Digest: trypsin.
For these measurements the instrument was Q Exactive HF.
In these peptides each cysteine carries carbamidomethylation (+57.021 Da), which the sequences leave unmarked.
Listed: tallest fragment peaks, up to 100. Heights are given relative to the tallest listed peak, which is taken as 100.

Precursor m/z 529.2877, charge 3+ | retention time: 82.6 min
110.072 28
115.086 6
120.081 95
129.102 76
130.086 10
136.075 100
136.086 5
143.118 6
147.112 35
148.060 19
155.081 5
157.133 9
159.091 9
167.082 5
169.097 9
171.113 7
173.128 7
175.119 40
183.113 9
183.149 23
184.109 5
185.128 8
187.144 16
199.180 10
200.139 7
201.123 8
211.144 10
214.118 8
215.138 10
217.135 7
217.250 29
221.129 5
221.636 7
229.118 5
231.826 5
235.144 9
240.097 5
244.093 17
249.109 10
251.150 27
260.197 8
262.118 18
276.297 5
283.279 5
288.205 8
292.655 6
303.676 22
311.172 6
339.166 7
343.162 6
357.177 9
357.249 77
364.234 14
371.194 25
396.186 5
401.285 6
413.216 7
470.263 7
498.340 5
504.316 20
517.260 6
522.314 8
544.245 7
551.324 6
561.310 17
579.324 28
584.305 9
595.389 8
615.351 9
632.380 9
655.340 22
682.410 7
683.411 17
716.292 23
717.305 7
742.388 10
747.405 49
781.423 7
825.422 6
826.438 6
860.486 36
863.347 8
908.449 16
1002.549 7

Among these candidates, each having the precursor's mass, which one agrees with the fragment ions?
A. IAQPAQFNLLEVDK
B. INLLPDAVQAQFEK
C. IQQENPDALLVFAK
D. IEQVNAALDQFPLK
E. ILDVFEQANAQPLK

IEQVNAALDQFPLK, listed as D. b and y ions matched to peaks: 2 for A, 1 for B, 2 for C, 12 for D and 3 for E.

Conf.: 0.90
Fragment annotation:
| m/z | ion |
|---|---|
| 120.08 | immonium F |
| 129.10 | y1-H2O |
| 130.09 | y1-NH3 |
| 147.11 | y1 |
| 215.14 | a2 |
| 260.20 | y2 |
| 339.17 | internal EQV-H2O |
| 357.18 | internal EQV |
| 357.25 | y3 |
| 371.19 | b3 |
| 413.22 | internal QVNA |
| 470.26 | b4 |
| 504.32 | y4 |
| 584.31 | b5 |
| 615.35 | y5-NH3 |
| 632.38 | y5 |
| 655.34 | b6 |
| 747.41 | y6 |
| 860.49 | y7 |
| 1002.55 | y9 |